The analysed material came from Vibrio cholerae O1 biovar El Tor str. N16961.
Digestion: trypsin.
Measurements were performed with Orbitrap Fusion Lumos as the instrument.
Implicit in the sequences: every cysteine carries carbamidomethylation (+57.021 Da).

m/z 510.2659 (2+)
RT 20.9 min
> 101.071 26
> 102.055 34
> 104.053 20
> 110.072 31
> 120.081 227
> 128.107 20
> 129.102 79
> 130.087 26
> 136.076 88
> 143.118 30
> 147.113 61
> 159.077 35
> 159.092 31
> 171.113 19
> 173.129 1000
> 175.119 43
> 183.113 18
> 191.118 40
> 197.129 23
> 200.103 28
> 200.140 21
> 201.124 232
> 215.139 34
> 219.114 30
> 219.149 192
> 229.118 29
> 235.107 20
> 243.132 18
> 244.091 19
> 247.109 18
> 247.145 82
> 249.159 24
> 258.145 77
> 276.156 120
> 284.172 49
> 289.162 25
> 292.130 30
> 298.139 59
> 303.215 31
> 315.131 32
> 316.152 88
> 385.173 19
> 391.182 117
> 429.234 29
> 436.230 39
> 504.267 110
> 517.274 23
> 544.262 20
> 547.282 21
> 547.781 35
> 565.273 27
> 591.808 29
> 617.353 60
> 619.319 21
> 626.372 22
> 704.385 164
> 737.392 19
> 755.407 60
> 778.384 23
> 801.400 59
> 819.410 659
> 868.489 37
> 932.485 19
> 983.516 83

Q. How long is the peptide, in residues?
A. 9 amino acid residues.

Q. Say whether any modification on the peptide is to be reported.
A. No reportable modification.

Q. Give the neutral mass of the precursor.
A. Mass (neutral) 1018.517 Da, computed as (m/z − 1.00728) × 2.

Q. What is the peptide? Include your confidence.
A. SLDSLLDEK, probability 99%

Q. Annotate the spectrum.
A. 147.113 y1+, 276.156 y2+, 391.182 y3+, 504.267 y4+, 617.353 y5+, 704.385 y6+, 819.410 y7+, 201.124 b2+, 316.152 b3+, 129.102 y1-H2O+, 130.087 y1-NH3+, 258.145 y2-H2O+, 801.400 y7-H2O+, 183.113 b2-H2O+, 298.139 b3-H2O+, 385.173 b4-H2O+, 173.129 a2+, 229.118 internal LD, 429.234 internal LDSL, 102.055 imm. E